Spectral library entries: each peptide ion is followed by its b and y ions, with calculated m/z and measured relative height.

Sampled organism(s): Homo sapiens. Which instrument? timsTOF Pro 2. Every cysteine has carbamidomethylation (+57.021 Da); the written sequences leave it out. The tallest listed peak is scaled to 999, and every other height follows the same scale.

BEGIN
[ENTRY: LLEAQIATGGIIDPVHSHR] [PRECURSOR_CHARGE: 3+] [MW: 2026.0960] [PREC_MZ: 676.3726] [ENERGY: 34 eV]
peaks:
227.175 364 b2
268.638 79 y4++
312.178 55 y2
356.218 123 b3
366.699 146 y6++
399.210 138 y3
424.212 114 y7++
427.255 64 b4
480.754 54 y8++
536.269 184 y4
537.296 22 y9++
555.314 223 b5
565.807 44 y10++
594.318 51 y11++
635.337 37 y5
644.841 647 y12++
668.398 38 b6
680.360 139 y13++
732.390 999 y6
736.902 557 y14++
739.435 82 b7
800.931 291 y15++
836.450 272 y16++
840.483 11 b8
847.417 412 y7
897.504 60 b9
900.971 784 y17++
954.525 73 b10
957.513 149 y18++
960.501 390 y8
1067.609 48 b11
1073.585 13 y9
1130.607 27 y10
1180.694 29 b12
1187.628 73 y11
1288.676 50 y12
1295.721 13 b13
1359.713 93 y13
1472.797 29 y14
END

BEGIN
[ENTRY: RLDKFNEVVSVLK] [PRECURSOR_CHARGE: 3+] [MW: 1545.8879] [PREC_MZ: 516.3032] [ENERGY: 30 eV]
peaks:
359.265 416 y3
385.219 818 b3
446.297 557 y4
452.238 899 b7++
501.772 523 b8++
513.314 530 b4
545.366 999 y5
551.306 711 b9++
594.822 677 b10++
644.434 583 y6
660.383 402 b5
774.426 577 b6
887.520 369 y8
903.468 389 b7
1002.537 241 b8
1101.605 603 b9
1188.637 188 b10
END

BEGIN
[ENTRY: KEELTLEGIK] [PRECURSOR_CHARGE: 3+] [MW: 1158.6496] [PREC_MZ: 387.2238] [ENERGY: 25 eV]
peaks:
260.197 999 y2
317.218 573 y3
387.187 982 b3
446.261 172 y4
500.271 745 b4
559.345 557 y5
601.319 410 b5
714.403 336 b6
END

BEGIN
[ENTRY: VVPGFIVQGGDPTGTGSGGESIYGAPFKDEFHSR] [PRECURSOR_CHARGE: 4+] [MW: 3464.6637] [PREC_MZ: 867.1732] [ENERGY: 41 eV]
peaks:
459.725 537 y7++
546.278 430 y4
581.786 578 y9++
613.371 999 b6
617.304 217 y10++
645.815 393 y11++
675.321 259 y5
712.439 296 b7
727.347 333 y12++
783.889 509 y13++
790.348 111 y6
827.405 462 y14++
840.498 379 b8
891.926 402 y15++
897.519 102 b9
920.437 338 y16++
948.947 699 y17++
992.463 772 y18++
1020.974 546 y19++
1065.511 153 y8
1069.568 458 b11
1071.498 217 y20++
1100.009 402 y21++
1150.533 254 y22++
1162.564 185 y9
1199.059 490 y23++
1256.572 250 y24++
1267.668 273 b13
1290.623 264 y11
1313.594 291 y26++
1324.690 416 b14
1453.686 240 y12
END